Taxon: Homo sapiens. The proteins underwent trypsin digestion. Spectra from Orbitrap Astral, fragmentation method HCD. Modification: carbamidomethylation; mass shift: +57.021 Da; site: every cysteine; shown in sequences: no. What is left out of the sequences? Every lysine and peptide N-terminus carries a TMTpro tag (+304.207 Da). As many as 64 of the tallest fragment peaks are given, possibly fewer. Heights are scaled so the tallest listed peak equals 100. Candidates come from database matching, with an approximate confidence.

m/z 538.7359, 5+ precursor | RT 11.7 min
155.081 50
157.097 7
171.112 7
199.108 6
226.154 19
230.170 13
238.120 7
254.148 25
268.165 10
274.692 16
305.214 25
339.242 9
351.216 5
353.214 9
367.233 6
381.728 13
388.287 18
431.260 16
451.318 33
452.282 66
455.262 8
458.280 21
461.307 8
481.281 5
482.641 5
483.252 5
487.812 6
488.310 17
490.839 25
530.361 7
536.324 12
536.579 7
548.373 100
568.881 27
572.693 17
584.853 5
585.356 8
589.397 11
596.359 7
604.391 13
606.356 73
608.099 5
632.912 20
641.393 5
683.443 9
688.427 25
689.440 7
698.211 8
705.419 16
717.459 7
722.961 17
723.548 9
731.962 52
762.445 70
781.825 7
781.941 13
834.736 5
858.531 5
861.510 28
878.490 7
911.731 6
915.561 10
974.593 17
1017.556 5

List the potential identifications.
FPGVGVLPGVPTGAGVKPK, 99%

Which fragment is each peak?
- 155.081: int(PG)
- 157.097: int(GV)
- 171.112: int(PT-CO)
- 199.108: int(PT)
- 254.148: int(PGV)
- 268.165: int(LPG)
- 274.692: y2++
- 305.214: whole tag
- 367.233: int(GVLP)
- 451.318: y1+
- 452.282: b1+
- 483.252: int(PTGAGV)
- 488.310: y9+++
- 490.839: y3++
- 530.361: y2-H2O+
- 548.373: y2+
- 568.881: y5++
- 572.693: y12+++
- 589.397: int(GVK)
- 606.356: b3+
- 632.912: y7++
- 683.443: y8++
- 705.419: b4+
- 722.961: y9-H2O++
- 731.962: y9++
- 762.445: b5+
- 858.531: y12++
- 861.510: b6+
- 974.593: b7+

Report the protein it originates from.
Elastin (ELN, P15502), residues 160 to 178.

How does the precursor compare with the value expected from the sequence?
Error -3.0 ppm vs. calculated m/z 538.7375.

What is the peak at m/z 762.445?
The peak at m/z 762.445 comes from b5+, that is, the first 5 residues (FPGVG), charge 1+.

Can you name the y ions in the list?
y1, y2, y3, y5, y7, y8, y9 and y12.